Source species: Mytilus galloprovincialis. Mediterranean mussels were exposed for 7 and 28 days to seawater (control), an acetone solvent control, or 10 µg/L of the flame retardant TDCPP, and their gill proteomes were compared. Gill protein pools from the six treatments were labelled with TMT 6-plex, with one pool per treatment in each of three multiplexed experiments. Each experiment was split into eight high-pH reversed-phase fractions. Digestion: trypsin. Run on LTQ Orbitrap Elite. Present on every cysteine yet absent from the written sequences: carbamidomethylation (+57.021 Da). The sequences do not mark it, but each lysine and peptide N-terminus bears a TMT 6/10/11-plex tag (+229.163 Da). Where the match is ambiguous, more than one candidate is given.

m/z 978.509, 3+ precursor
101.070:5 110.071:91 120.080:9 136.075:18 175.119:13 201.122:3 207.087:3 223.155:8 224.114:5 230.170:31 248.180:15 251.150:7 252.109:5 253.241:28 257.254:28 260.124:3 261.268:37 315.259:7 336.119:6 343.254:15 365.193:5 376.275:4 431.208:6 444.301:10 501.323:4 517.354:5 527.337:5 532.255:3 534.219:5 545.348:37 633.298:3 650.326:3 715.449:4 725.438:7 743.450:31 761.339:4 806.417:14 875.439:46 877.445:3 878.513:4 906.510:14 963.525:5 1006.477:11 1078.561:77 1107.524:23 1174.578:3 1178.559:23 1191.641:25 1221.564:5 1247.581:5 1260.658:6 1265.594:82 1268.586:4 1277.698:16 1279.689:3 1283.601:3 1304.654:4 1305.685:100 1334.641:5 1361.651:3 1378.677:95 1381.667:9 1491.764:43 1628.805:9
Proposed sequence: LTTPTYGDLNHLISATMS[Dehydrated]GVTTCLR
Certainty: 90%
Also possible: none close
Mods: dehydration on S18 | Elemental formula: C124[13C]4H210N33[15N]O40S2 | Calculated monoisotopic mass: 2932.4990 Da | Explained intensity: 83% | Bonds covered: 19 of 24 | Protein match: Tubulin beta chain (MGAL_10B069054, A0A8B6BWE2)
Labelled peaks: 110.071 (imm H) | 136.075 (imm Y) | 175.119 (y1) | 201.122 (IS internal) | 223.155 (HL-28 internal) | 224.114 (NH-28 internal) | 230.170 (whole tag) | 251.150 (HL internal) | 252.109 (NH internal) | 260.124 (SAT internal) | 315.259 (a1) | 336.119 (YGD internal) | 343.254 (b1) | 365.193 (LNH internal) | 431.208 (y3-17) | 444.301 (b2) | 517.354 (a3) | 527.337 (b3-18) | 532.255 (y4-17) | 534.219 (PTYGD internal) | 545.348 (b3) | 633.298 (y12(2+)) | 650.326 (y5) | 715.449 (a5) | 725.438 (b5-18) | 743.450 (b5) | 806.417 (y7) | 875.439 (y8) | 878.513 (a6) | 906.510 (b6) | 963.525 (b7) | 1006.477 (y9) | 1078.561 (b8) | 1107.524 (y10) | 1178.559 (y11) | 1191.641 (b9) | 1247.581 (y12-18) | 1265.594 (y12) | 1277.698 (a10) | 1305.685 (b10) | 1361.651 (y13-17) | 1378.677 (y13) | 1491.764 (y14)